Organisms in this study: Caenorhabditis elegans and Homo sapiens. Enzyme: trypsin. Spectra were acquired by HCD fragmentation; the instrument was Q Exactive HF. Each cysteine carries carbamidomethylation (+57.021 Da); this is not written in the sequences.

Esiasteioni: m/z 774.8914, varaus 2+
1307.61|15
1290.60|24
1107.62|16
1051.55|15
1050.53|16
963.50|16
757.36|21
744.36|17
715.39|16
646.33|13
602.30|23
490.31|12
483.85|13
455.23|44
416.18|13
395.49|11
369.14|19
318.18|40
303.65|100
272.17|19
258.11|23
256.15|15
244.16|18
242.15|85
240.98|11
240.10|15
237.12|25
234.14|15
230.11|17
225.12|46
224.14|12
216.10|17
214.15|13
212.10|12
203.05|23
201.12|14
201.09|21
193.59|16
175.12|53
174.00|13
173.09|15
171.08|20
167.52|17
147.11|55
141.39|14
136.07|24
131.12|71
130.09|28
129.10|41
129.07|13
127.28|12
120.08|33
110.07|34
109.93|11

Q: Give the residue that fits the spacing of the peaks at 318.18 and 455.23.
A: The residue matching the gap of 137.05 is histidine (H), residue mass 137.06.

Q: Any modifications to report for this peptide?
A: The answer is no.

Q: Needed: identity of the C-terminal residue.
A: K, lysine.

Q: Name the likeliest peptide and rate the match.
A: LQQESTFLFHGNK, 99%

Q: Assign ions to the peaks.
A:
imm. H 110.07
imm. F 120.08
y1-H2O 129.10
y1-NH3 130.09
y1 147.11
a2 214.15
b2-H2O 224.14
b2-NH3 225.12
b2 242.15
y3 318.18
y4 455.23
y5 602.30
y6 715.39
y8 963.50
y9 1050.53
y11-NH3 1290.60

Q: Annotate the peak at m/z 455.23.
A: m/z 455.23 = y4; the last 4 residues (HGNK), charge 1+.